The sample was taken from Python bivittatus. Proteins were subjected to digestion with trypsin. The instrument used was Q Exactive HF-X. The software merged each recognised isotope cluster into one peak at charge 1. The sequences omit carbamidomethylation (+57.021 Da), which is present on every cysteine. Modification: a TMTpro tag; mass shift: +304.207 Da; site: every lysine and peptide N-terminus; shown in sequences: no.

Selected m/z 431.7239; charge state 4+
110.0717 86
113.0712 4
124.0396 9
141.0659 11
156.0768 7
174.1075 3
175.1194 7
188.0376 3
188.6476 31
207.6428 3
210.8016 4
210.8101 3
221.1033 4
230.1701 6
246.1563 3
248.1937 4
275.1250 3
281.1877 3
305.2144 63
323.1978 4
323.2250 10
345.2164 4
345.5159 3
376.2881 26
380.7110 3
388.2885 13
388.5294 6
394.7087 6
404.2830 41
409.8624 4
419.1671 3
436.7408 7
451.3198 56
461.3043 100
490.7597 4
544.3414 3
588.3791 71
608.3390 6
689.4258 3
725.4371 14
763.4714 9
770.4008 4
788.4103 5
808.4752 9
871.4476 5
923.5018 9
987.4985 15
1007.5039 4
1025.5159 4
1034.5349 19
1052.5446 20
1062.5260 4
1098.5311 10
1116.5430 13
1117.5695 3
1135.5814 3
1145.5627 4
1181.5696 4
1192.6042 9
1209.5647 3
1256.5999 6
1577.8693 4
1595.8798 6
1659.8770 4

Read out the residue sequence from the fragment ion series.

The precursor has m/z 431.7239 and charge 4+, which gives a neutral mass of 1722.866 Da.

y series, C-terminal residue first, counted from water plus a proton (19.018):
y1 451.3198: +432.3020 = K(+304.21)
y2 588.3791: +137.0593 = H
y3 725.4371: +137.0580 = H
y5 987.4985: +262.0614 = maybe D + M(+15.99), or M + M; order not shown
y6 1116.5430: +129.0445 = E
From: last y ion; to: whole peptide (MH+); difference: 607.33 = maybe M(+15.99) + R, after taking off the terminal +304.21; order not shown

b-ion series, N-terminus onward, starting at 1.007 (a proton):
b1 404.2830: +403.2757 = V with the terminal +304.21
b2 461.3043: +57.0213 = G
b3 608.3390: +147.0347 = M(+15.99)

Sequence with mass gaps: VGM[Oxidation]E[262.0614 Da]HHK.

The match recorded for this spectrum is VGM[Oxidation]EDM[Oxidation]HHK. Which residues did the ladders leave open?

262.0614: DM[Oxidation], 262.062 by calculation
The whole peptide comes to 1722.868 Da, against 1722.866 measured.

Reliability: high
Assigned peaks:
| m/z | ion |
|---|---|
| 461.30 | b2 |
| 110.07 | immonium H |
| 588.38 | y2 |
| 305.21 | whole tag |
| 451.32 | y1 |
| 404.28 | b1 |
| 376.29 | a1 |
| 1052.54 | y6-CH4SO |
| 987.50 | y5 |
| 725.44 | y3 |
| 1116.54 | y6 |
| 1098.53 | y6-H2O |
| 923.50 | y5-CH4SO |
| 808.48 | y4-CH4SO |
| 436.74 | y4 2+ |
| 1256.60 | y8-CH4SO |
| 608.34 | b3 |
| 788.41 | b5-CH4SO |
| 544.34 | b3-CH4SO |
| 1209.56 | b8-CH4SO |
| 275.13 | int. HH |